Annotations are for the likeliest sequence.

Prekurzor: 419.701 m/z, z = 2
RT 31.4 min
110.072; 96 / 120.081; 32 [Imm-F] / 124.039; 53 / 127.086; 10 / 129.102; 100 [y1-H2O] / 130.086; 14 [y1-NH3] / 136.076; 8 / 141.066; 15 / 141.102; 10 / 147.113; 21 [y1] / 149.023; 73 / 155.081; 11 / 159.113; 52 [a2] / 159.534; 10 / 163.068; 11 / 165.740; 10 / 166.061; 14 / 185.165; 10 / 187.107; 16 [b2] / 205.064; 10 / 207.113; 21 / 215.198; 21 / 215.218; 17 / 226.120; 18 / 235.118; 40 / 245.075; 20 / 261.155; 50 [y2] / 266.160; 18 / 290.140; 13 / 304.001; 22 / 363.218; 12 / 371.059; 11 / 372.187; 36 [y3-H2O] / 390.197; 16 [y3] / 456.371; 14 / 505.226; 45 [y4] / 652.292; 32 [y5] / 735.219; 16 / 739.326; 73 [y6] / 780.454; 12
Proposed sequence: VSFDENK 99%
PTMs: none
Formula: C36H55N9O14
Monoisotopic mass: 837.3868 Da
Matched intensity: 45%
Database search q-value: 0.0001
Source protein: Large ribosomal subunit protein uL1 (rplA, A0AAI8MNV4)
Taxon: Helicobacter cinaedi
Observed mass: 837.387 Da

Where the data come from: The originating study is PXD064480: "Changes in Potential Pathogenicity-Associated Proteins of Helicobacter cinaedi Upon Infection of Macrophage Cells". The sample material stems from Helicobacter cinaedi CCUG 18818 = ATCC BAA-847. Sample conditions: strain: ATCC BAA-847. The protease here was trypsin. The data come from Q Exactive HF.